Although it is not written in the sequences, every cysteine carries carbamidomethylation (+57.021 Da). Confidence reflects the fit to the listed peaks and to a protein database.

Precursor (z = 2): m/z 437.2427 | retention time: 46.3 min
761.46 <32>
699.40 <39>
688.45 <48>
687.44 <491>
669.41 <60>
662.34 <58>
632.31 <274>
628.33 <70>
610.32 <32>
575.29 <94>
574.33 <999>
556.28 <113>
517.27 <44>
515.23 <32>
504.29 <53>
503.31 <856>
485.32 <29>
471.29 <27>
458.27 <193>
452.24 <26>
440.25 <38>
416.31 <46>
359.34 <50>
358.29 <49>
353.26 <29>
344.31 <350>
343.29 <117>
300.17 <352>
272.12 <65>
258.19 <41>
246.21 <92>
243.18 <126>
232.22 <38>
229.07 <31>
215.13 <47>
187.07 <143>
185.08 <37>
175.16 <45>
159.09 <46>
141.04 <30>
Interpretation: GEIASGIAR - very high
PTMs: none
Calculated mass: 872.4716 Da
Observed mass: 872.471 Da
Matched peaks:
159.09,a2+
175.16,y1+
187.07,b2+
229.07,y2-NH3+
243.18,y5-H2O++
246.21,y2+
272.12,a3+
300.17,b3+
343.29,a4+
344.31,y7++
353.26,b4-H2O+
359.34,y3+
416.31,y4+
440.25,b5-H2O+
458.27,b5+
485.32,y5-H2O+
503.31,y5+
504.29,y5+ isotope
515.23,b6+
556.28,y6-H2O+
574.33,y6+
575.29,y6+ isotope
610.32,b7-H2O+
628.33,b7+
669.41,y7-H2O+
687.44,y7+
688.45,y7+ isotope
699.40,b8+

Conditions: Sample conditions: organism: Bdellovibrio bacteriovorus; material: cells; extract: sucrose gradient top fraction (soluble cytosolic proteins); method: LTQ Orbitrap Velos, CID, 120 min stepped gradient. Enzyme: trypsin. Ions fragmented via CID. Fragment tolerance: 0.5 m/z.